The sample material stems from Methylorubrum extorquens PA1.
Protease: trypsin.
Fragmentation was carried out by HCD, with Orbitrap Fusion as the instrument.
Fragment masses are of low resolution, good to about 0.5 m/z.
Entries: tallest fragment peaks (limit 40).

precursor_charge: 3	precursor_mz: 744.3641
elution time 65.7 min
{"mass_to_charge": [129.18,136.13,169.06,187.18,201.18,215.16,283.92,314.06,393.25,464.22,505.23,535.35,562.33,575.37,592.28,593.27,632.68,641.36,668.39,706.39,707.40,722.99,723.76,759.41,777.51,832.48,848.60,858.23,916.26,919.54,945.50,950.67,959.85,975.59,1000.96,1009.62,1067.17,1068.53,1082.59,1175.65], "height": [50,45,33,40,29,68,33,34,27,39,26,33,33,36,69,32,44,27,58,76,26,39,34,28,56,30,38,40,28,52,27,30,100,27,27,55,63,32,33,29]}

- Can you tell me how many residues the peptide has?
  Its length is 22 residues.

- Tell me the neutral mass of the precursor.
  2230.070 Da = 3 × (m/z − 1.00728).

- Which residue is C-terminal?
  Arginine (R)

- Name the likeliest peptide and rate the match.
  VDVSDAEAYKAYAAANGAAFAR
Est. probability: 0.99
Runners-up: none

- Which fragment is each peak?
  m/z 959.85: y19^2+
m/z 706.39: y7
m/z 592.28: y6
m/z 215.16: b2
m/z 777.51: y8
m/z 919.54: y10
m/z 136.13: immonium Y
m/z 858.23: y17^2+
m/z 187.18: a2
m/z 722.99: y14^2+
m/z 464.22: y4
m/z 848.60: y9
m/z 575.37: b11^2+
m/z 1082.59: y11
m/z 535.35: y5
m/z 593.27: y6 iso1
m/z 201.18: b4^2+
m/z 759.41: y8-18 or a8
m/z 916.26: y18^2+
m/z 393.25: y3
m/z 641.36: y13^2+
m/z 707.40: y7 iso1

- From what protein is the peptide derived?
  Orotidine 5'-phosphate decarboxylase (pyrF, A0A2N9AUU1), residues 244 to 265; the same sequence is also encoded elsewhere (other genes: 1).